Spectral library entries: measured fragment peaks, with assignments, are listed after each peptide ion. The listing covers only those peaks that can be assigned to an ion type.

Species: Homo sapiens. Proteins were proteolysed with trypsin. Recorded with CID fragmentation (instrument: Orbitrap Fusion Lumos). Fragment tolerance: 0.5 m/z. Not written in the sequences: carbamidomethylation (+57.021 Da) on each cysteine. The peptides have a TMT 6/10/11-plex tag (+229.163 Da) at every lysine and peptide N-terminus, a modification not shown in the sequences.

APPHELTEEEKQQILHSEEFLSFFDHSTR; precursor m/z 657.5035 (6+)
{316.68, 69.5} b4²⁺
{381.32, 100.0} b5²⁺
{398.30, 36.6} b2
{500.28, 41.1} y4
{615.32, 52.2} y5
{617.59, 53.5} b9²⁺
{762.46, 57.4} y6
{870.09, 41.0} y14²⁺
{926.61, 34.0} y15²⁺
Posterior probability: 99%